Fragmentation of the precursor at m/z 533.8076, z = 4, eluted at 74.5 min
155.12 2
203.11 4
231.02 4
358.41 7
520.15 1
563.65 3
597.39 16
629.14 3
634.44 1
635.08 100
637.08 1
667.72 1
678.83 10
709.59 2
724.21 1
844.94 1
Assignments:
358.41,y6++
563.65,y14+++
597.39,y15+++
635.08,y16+++
678.83,y17+++
231.02,b2+
203.11,a2+
Top candidate: VMITLQLFDKIDPEKLTK
Confidence in the match: 90%
Competing matches: none close
Mods: none
Elemental formula: C98H166N22O28S
Calculated mass: 2131.1963 Da
Intensity explained: 91%
Observed mass: 2131.201 Da

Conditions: Sampled organism(s): Magallana gigas. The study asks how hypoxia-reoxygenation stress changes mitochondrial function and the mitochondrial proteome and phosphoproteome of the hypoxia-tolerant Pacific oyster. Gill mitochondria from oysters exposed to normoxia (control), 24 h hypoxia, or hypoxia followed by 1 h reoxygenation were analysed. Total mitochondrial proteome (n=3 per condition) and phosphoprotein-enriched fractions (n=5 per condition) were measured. Conditions of this sample: material: gill mitochondria. Protein digestion was performed with trypsin. Fragmentation technique: CID. Expect fragment mass errors of up to 0.5 m/z.